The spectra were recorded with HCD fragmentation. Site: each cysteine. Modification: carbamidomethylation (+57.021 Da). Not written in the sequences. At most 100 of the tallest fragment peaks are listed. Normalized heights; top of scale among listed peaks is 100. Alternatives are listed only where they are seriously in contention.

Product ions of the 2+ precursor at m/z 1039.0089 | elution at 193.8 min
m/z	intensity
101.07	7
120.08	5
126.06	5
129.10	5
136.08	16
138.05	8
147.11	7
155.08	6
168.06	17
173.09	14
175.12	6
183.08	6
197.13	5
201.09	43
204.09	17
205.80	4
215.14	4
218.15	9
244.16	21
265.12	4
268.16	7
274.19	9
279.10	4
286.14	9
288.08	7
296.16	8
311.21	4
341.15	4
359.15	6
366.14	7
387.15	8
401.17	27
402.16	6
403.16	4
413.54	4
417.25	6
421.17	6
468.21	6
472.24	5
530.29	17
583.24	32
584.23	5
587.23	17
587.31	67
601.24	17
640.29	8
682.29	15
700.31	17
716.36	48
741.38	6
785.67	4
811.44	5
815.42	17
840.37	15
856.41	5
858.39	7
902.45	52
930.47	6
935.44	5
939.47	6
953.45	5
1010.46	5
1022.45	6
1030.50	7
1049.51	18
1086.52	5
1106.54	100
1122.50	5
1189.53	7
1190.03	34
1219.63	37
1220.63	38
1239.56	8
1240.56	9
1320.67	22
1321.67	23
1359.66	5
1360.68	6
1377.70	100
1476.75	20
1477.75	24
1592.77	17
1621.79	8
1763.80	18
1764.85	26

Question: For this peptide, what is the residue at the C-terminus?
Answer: That is lysine (K).

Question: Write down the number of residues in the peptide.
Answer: Number of residues: 21.

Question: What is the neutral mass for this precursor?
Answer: 2076.003 Da = 2 × (m/z − 1.00728).

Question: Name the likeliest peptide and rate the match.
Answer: EAIGDDVGTLGFSVEGPSQAK (99%)

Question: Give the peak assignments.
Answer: 147.11 y_1+ +K, 218.15 y_2+ +A, 530.29 y_5+ +PSQ, 587.31 y_6+ +G, 716.36 y_7+ +E, 815.42 y_8+ +V, 902.45 y_9+ +S, 1049.51 y_10+ +F, 1106.54 y_11+ +G, 1219.63 y_12+ +L, 1320.67 y_13+ +T, 1377.70 y_14+ +G, 1476.75 y_15+ +V, 201.09 b_2+ +EA, 601.24 b_6+, 700.31 b_7+ +V, 858.39 b_9+ +GT, 129.10 y_1-H2O+, 1360.68 y_14-NH3+, 930.47 y_19-NH3++, 183.08 b_2-H2O+, 296.16 b_3-H2O+, 468.21 b_5-H2O+, 583.24 b_6-H2O+, 682.29 b_7-H2O+, 840.37 b_9-H2O+, 953.45 b_10-H2O+, 1010.46 b_11-H2O+, 173.09 a_2+, 1030.50 precursor-NH3++, 155.08 internal GP, 197.13 internal TL-H2O, 215.14 internal TL, 286.14 internal IGD, 288.08 internal GDD, 387.15 internal GDDV, 401.17 internal IGDD, 101.07 imm(Q), 120.08 imm(F), 1220.63 y_12+ iso1, 1321.67 y_13+ iso1, 1477.75 y_15+ iso1